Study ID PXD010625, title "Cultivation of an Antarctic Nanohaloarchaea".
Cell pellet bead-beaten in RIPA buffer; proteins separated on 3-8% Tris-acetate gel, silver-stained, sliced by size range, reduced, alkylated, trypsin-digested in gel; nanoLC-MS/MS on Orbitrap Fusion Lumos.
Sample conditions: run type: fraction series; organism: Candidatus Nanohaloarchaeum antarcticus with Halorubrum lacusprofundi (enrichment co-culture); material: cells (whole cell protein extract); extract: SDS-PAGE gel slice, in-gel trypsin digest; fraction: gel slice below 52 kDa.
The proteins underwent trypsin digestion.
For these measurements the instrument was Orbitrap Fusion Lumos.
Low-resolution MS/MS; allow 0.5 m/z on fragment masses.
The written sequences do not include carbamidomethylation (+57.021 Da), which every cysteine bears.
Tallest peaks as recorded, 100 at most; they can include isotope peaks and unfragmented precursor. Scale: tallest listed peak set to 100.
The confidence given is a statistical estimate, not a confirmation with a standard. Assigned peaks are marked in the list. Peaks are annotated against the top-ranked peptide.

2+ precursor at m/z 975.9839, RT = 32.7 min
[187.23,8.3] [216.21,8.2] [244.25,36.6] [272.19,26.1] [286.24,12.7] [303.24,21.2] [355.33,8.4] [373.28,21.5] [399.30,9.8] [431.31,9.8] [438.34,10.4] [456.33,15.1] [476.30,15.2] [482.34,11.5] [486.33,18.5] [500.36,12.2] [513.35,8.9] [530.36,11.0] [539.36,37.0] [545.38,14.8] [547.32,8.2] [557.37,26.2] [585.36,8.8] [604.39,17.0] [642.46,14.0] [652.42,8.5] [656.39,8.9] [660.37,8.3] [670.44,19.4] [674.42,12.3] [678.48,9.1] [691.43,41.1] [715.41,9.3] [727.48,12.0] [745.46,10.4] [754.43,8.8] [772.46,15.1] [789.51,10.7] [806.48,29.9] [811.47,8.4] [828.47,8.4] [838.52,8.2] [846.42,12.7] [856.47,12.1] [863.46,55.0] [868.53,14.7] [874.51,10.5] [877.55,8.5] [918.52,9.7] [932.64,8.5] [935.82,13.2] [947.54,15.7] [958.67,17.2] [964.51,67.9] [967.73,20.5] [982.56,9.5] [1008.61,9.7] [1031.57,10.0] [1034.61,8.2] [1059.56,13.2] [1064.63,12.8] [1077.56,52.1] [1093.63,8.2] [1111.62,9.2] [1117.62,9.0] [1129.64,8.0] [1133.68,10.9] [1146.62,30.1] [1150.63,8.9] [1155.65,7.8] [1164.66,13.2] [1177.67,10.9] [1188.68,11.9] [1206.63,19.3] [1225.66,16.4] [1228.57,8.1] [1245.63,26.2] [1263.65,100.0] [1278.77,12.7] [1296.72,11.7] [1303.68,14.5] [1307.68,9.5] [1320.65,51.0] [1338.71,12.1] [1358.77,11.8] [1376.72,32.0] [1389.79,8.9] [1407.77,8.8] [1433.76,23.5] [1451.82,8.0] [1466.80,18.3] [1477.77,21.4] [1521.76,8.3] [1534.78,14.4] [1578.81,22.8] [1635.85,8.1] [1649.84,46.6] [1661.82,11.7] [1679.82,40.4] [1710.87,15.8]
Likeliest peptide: no peptide assigned
Measured neutral mass: 1949.953 Da